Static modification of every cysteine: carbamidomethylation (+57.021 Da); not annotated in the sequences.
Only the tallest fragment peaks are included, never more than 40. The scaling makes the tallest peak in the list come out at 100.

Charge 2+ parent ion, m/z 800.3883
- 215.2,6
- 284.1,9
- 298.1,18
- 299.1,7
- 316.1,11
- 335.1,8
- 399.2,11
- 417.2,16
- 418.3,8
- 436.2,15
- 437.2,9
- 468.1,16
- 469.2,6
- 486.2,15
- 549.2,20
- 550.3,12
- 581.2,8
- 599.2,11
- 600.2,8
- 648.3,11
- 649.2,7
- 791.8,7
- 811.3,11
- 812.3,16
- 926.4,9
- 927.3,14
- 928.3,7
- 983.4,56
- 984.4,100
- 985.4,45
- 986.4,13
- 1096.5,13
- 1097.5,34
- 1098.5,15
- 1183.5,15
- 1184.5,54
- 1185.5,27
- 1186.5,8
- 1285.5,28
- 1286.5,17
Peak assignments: 983.4 is y8+, 549.2 is y4+, 298.1 is b3-H2O+, 417.2 is b4+, 486.2 is b5-H2O+, 1183.5 is y10+, 436.2 is y3+, 1096.5 is y9+, 316.1 is b3+, 811.3 is y6+, 599.2 is b6-H2O+, 648.3 is y5+, 399.2 is b4-H2O+, 926.4 is y7+, 335.1 is y2+
Likeliest peptide: DSLTSLGDYVLTCR (confidence 99%)
Formula: C67H110N18O25S
Calculated monoisotopic mass: 1598.7610 Da
Error: +0.6 ppm
Cleavages seen: 10 of 13
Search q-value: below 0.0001
Protein: SH2 domain-containing protein 3C (Sh2d3c, Q9QZS8)
Protein positions: 239-252
Measured neutral mass: 1598.762 Da

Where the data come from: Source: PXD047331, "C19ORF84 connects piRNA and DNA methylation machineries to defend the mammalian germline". The sample was sourced from Mus musculus. Peptides were produced with trypsin as the protease. Acquired on Orbitrap Fusion Lumos with HCD. Fragment tolerance: 0.5 m/z.